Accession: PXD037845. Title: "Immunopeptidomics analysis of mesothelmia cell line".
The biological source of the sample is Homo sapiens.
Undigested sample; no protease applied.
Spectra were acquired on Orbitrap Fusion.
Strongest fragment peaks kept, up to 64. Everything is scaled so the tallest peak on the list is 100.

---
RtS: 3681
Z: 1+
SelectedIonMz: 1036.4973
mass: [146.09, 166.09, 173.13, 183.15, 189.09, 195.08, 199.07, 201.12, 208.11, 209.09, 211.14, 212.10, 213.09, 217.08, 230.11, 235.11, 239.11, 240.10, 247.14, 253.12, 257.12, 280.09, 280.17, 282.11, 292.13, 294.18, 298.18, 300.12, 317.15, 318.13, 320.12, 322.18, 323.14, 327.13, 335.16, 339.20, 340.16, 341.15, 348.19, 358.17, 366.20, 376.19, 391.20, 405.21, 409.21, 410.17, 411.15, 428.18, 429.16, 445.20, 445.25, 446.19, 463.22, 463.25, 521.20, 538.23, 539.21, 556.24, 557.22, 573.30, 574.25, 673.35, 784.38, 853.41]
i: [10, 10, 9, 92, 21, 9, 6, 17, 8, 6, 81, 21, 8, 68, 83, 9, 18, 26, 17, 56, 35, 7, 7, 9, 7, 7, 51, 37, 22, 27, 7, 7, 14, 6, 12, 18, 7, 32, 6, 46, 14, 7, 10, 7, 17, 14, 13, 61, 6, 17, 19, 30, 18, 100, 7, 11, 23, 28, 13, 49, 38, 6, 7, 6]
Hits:
  SETQQPLSF, probability 99%
Elemental formula: C45H69N11O17 | Calculated monoisotopic mass: 1035.4873 Da | Precursor mass error: +2.6 ppm | Share of listed intensity explained: 48% | Backbone bonds with an ion: 7 of 8 | Protein's organism: Homo sapiens | Observed mass: 1035.490 Da
Explained peaks:
mz,ion
166.09,y1+
189.09,a2+
217.08,b2+
235.11,y2-H2O+
253.12,y2+
280.17,int. PLS-H2O
298.18,int. PLS
318.13,b3+
339.20,int. QPL
340.16,int. TQQ-H2O
348.19,y3-H2O+
358.17,int. TQQ
366.20,y3+
428.18,b4-H2O+
429.16,b4-NH3+
445.25,y4-H2O+
446.19,b4+
463.25,y4+
556.24,b5-H2O+
557.22,b5-NH3+
573.30,y5-H2O+
574.25,b5+
784.38,b7+
853.41,b8-H2O+